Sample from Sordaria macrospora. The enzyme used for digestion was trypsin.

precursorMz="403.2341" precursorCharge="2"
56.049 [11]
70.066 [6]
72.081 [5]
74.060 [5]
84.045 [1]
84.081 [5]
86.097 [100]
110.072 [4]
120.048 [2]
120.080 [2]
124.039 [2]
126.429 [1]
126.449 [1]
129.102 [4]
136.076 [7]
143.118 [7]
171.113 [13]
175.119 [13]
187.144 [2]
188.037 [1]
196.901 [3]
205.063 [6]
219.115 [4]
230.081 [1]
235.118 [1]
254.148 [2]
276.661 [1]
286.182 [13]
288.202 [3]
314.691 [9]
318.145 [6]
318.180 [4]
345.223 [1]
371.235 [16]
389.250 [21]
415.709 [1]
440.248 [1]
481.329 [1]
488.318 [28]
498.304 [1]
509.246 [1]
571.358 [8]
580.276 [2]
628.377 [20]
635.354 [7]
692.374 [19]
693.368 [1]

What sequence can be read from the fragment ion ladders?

Given a precursor m/z of 403.2341 and a charge of 2+, the neutral mass equals 804.454 Da.

From the C-terminus, the y series, with water plus one proton (19.018) as its origin:
y1 175.119: +156.101 = R
y2 288.202: +113.083 = L/I
y3 389.250: +101.048 = T
y4 488.318: +99.068 = V
y5 635.354: +147.036 = M(+15.99)
y6 692.374: +57.020 = G
From the final y ion to the whole peptide (MH+): 113.09 = L/I

b series (read from the N-terminus; start 1.007, a proton):
b2 171.113: +170.106 = a gap that fits A + V, or G + L/I (order open)
b3 318.145: +147.032 = M(+15.99)

The peptide assignment is LGM[Oxidation]VTIR, for which the calculated mass is 804.453 Da. The ladders do not distinguish L from I.

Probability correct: 0.99
What each peak is: imm(L/I) at 86.10, y4 at 488.32, y3 at 389.25, y6-CH4SO at 628.38, y6 at 692.37, y3-H2O at 371.24, y1 at 175.12, b2 at 171.11, y5-CH4SO^2 at 286.18, y5-CH4SO at 571.36, y5 at 635.35, a2 at 143.12, internal GM[Oxidation] at 205.06, b3 at 318.15, imm(V) at 72.08, imm(T) at 74.06, y5^2 at 318.18, y2 at 288.20, b3-CH4SO at 254.15